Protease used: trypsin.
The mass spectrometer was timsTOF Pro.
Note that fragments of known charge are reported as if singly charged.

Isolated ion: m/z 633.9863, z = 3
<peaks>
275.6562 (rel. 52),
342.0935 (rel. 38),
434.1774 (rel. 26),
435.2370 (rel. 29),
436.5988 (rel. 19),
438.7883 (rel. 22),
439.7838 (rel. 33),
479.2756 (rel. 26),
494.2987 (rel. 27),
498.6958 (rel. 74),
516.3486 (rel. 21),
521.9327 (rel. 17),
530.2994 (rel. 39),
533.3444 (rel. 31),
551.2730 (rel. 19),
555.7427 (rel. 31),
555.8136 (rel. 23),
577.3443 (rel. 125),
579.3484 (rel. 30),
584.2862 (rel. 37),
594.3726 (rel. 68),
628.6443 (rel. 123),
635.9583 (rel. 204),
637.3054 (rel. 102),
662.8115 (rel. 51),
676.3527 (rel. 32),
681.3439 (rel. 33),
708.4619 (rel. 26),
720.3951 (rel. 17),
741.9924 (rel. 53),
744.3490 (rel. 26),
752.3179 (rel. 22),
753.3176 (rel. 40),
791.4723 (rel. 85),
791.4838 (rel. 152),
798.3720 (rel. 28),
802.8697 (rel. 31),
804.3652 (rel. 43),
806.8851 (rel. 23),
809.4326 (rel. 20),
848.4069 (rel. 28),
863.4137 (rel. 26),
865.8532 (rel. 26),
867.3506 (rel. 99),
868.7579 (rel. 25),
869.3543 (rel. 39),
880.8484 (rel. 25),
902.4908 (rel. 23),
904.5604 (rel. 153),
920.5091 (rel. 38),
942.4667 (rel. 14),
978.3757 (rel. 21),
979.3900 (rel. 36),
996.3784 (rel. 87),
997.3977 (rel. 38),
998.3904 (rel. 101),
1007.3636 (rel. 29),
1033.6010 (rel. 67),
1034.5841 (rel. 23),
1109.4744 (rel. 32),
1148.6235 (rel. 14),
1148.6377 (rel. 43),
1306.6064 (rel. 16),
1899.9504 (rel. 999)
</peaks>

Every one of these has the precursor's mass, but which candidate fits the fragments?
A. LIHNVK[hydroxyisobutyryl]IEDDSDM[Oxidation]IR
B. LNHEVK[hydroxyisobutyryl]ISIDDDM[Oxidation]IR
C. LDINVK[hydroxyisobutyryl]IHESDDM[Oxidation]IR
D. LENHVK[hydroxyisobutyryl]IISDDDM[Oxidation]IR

Option A. b and y ions matched in the spectrum: 15 for A, 4 for B, 5 for C and 7 for D.

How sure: 0.90
Peaks accounted for: y7^2 at 434.1774, y3 at 435.2370, y8^2 at 498.6958, b5 at 577.3443, y5 at 637.3054, y6 at 752.3179, b6 at 791.4723, b13-NH3^2 at 798.3720, b13^2 at 806.8851, b14^2 at 863.4137, y7 at 867.3506, b7 at 904.5604, y8-H2O at 978.3757, y8 at 996.3784, b8 at 1033.6010, y9 at 1109.4744, b9 at 1148.6377, prec at 1899.9504